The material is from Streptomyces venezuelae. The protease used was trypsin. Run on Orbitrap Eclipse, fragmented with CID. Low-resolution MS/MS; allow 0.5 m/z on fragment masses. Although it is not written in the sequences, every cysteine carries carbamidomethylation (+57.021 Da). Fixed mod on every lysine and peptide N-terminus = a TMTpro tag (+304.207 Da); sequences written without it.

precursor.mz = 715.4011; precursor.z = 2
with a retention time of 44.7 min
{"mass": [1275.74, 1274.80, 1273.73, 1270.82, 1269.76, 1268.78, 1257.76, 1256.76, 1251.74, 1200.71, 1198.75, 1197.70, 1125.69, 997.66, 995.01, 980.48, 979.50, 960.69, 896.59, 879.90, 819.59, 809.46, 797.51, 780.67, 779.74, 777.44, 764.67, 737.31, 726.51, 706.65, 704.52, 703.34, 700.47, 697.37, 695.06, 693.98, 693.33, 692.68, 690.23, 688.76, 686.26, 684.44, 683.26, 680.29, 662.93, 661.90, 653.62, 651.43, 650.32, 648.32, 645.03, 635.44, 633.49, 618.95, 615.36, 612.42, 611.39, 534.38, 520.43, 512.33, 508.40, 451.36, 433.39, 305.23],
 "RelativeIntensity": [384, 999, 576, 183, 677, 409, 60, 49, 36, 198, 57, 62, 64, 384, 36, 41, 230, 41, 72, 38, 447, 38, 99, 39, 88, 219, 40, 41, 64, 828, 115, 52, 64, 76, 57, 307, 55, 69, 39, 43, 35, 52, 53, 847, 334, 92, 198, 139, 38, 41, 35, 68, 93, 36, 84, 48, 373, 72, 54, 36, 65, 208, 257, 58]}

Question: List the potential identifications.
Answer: QSLADCK
Estimated confidence: 99%
Could also be: -

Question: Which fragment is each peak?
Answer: 433.39 = b1, 451.36 = y1, 520.43 = b2, 611.39 = y2, 612.42 = y2+i, 615.36 = b3-H2O, 633.49 = b3, 704.52 = b4, 706.65 = p-H2O^2, 726.51 = y3, 797.51 = y4, 819.59 = b5, 979.50 = b6, 980.48 = b6+i, 997.66 = y6

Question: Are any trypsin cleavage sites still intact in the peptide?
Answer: Missed cleavages: none.

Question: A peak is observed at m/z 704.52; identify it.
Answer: The signal at m/z 704.52 corresponds to b4, namely the first 4 residues (QSLA), charge 1+.